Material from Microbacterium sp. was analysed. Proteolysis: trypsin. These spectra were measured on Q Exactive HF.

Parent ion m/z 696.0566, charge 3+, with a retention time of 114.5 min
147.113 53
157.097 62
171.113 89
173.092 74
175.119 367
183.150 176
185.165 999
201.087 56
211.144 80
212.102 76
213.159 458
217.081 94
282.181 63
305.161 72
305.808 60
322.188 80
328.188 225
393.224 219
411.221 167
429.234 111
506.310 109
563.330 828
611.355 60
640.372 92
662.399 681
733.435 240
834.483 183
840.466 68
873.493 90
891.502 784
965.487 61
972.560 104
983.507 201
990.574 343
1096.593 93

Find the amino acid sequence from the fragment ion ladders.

Since the precursor at m/z 696.0566 has charge 3+, its neutral mass is 2085.148 Da.

y series from the C-terminal end, starting value H2O + H+ (19.018):
y1 175.119: +156.101 = R
y2 322.188: +147.069 = F
y3 393.224: +71.036 = A
y4 506.310: +113.086 = L/I
y5 563.330: +57.020 = G
y6 662.399: +99.069 = V
y7 733.435: +71.036 = A
y8 834.483: +101.048 = T
y9 891.502: +57.019 = G
y10 990.574: +99.072 = V
Beyond the last y ion, up to the whole peptide (MH+): 1095.58 = a stretch of undetermined residues

Stepping through the b ions from the N-terminus, beginning from a proton (1.007):
b2 213.159: +212.152 = a gap (could be L/I + V, in either order)
b3 328.188: +115.029 = D
b4 429.234: +101.046 = T
b? 983.507: +554.273 = a stretch of undetermined residues
b? 1096.593: +113.086 = L/I

Putting the steps together: {212.152}DT{554.273}LVGTAVGLAFR. This is not a full sequence. L stands for leucine or isoleucine, which have the same mass.

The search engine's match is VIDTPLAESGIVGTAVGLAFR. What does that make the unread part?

212.152: VI, 212.152 by calculation
554.273: PLAESG, 554.270 by calculation
Whole peptide: calculated 2085.147 Da, measured 2085.148.

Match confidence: very strong
Fragment annotation: 175.119 -> y1 +R, 322.188 -> y2 +F, 393.224 -> y3 +A, 506.310 -> y4 +L, 563.330 -> y5 +G, 662.399 -> y6 +V, 733.435 -> y7 +A, 834.483 -> y8 +T, 891.502 -> y9 +G, 990.574 -> y10 +V, 213.159 -> b2 +VI, 328.188 -> b3 +D, 429.234 -> b4 +T, 983.507 -> b10, 1096.593 -> b11 +I, 305.161 -> y2-NH3, 873.493 -> y9-H2O, 972.560 -> y10-H2O, 411.221 -> b4-H2O, 965.487 -> b10-H2O, 185.165 -> a2, 157.097 -> int VG, 171.113 -> int GI, 173.092 -> int TA, 183.150 -> int PL-CO, 201.087 -> int AE, 211.144 -> int PL, 217.081 -> int DT, 282.181 -> int PLA